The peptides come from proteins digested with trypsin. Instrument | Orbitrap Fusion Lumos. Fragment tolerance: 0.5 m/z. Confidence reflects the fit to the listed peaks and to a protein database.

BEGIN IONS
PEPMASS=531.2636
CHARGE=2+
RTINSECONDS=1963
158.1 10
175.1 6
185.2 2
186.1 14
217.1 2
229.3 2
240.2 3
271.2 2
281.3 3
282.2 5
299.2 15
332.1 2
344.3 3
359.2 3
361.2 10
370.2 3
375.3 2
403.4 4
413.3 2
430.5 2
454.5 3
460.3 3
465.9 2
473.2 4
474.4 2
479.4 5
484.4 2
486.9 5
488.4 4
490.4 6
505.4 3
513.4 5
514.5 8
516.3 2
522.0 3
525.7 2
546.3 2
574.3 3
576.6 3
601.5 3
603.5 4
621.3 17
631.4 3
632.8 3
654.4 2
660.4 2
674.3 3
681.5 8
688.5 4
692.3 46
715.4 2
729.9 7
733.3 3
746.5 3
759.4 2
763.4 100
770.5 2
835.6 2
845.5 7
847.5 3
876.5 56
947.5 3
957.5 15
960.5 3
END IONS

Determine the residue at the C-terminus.
Arginine, R.

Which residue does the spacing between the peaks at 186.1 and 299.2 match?
The peaks are 113.1 apart, matching leucine or isoleucine (L/I) with residue mass 113.1.

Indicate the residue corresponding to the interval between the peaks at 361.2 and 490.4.
They sit 129.2 apart, and that matches glutamate (E) (residue mass 129.0).

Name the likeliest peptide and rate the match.
NALAAMEWR
Estimated probability: 0.99

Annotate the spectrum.
y1 = 175.1; y2 = 361.2; y3 = 490.4; y4 = 621.3; y5 = 692.3; y6 = 763.4; y7 = 876.5; y8 = 947.5; b2 = 186.1; b3 = 299.2; b4 = 370.2; y2-NH3 = 344.3; y3-NH3 = 473.2; y5-H2O = 674.3; b3-H2O = 281.3; b3-NH3 = 282.2; a3 = 271.2; a5 = 413.3; a2 or y1-NH3 = 158.1

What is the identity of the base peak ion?
The signal at m/z 763.4 is annotated y6: the last 6 residues (AAMEWR), charge 1+.

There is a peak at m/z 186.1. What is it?
m/z 186.1 corresponds to b2, i.e. the first 2 residues (NA), charge 1+.